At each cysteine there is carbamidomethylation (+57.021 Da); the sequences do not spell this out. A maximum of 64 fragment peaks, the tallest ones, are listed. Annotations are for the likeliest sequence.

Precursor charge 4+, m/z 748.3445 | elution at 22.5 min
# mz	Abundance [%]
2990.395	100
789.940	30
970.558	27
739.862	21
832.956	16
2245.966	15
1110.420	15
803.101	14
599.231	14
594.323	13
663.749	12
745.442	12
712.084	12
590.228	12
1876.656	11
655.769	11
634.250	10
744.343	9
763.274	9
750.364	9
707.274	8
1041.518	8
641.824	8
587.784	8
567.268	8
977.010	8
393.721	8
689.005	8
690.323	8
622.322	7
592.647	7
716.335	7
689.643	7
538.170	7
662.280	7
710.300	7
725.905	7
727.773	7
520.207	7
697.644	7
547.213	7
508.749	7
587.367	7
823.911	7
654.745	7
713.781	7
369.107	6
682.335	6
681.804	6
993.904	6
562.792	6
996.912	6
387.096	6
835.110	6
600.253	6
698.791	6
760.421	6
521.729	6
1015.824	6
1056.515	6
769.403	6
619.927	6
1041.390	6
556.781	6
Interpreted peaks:
* 587.367 = y5
* 745.442 = y7
* 970.558 = y9
* 832.956 = y16^2
* 763.274 = b6
* 520.207 = b8^2
* 1110.420 = b9
* 599.231 = b10^2
* 663.749 = b11^2
* 707.274 = b12^2
* 619.927 = b17^3
* 2245.966 = b20
* 590.228 = b10-H2O^2
* 654.745 = b11-H2O^2
* 2990.395 = parent
Putative IDs:
1. (ac)-SDDEHHFEASESGASKTYPQSAGNIRK (probable)
Chemical formula: C125H188N38O48; Monoisotopic mass: 2989.3438 Da; Precursor error: +1.7 ppm; Share of listed intensity explained: 40%; Backbone bonds with an ion: 10 of 26; Residues whose order the peaks leave open: S1-H6, F7-E8, G13-T17, P19-Q20, S21-A22, G23-K27

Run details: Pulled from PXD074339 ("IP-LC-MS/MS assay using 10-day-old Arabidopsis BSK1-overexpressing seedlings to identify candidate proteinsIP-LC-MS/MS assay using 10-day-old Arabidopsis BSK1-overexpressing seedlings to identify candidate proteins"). This one is from Arabidopsis thaliana. Recorded for this sample: material: seedlings; time: 10 days; extract: anti-GFP immunoprecipitation. The peptides come from proteins digested with trypsin. Instrument and fragmentation method: timsTOF Pro, CID.